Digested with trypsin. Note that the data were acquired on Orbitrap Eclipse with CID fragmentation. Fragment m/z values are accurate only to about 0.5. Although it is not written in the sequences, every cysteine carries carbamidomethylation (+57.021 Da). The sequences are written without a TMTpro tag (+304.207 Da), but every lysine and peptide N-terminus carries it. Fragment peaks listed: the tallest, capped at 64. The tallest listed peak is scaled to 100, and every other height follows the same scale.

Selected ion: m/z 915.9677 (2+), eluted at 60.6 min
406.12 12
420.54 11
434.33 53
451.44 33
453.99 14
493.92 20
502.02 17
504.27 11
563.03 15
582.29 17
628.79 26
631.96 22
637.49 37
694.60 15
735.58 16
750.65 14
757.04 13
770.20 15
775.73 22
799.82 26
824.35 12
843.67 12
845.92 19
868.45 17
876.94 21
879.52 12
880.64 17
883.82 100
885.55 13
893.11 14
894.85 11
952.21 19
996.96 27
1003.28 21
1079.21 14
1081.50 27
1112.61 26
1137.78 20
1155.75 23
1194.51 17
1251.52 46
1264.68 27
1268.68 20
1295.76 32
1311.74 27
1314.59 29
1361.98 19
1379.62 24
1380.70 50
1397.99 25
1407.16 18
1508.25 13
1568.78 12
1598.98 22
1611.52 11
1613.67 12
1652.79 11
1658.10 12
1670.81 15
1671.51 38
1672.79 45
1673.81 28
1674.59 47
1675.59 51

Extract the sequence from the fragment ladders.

The precursor has m/z 915.9677 and charge 2+, which gives a neutral mass of 1829.921 Da.

y ladder from the C-terminus, baseline water + proton = 19.018:
y1 451.44: +432.42 = K(+304.21)
y ion 637.49: +186.05 = a gap that could be W, or A + D, or E + G, or S + V
y ion 750.65: +113.16 = L/I
y ion 879.52: +128.87 = E
y ion 1137.78: +258.26 = maybe E + E
y ion 1268.68: +130.90 = M
Remaining mass between the last y ion and MH+: 562.25 = maybe E + E, after taking off the terminal +304.21

b fragments, read from the N-terminus, starting with one proton (1.007):
b1 434.33: +433.32 = E with the terminal +304.21
b ion 1081.50: +647.17 = a stretch that the mass alone does not identify
b ion 1194.51: +113.01 = L/I
b ion 1251.52: +57.01 = G
b ion 1380.70: +129.18 = E
(MH+ - H2O) less the final b ion: 432.22 = K(+304.21)

The complement of y 1268.68 lies 128.93 from b 434.33: E

These steps get as far as EEM[258.26]ELGEK, leaving the gaps open. Leu and Ile weigh the same, so both are written L.

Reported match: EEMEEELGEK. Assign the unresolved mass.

Gap 258.26 -> EE (258.085)
The whole peptide comes to 1829.921 Da, against 1829.921 measured.

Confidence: confident
Assigned peaks:
434.33 → b1
1380.70 → b9
1251.52 → b8
637.49 → y3
451.44 → y1
1081.50 → b6
1137.78 → y7
1268.68 → y8
1194.51 → b7
750.65 → y4
879.52 → y5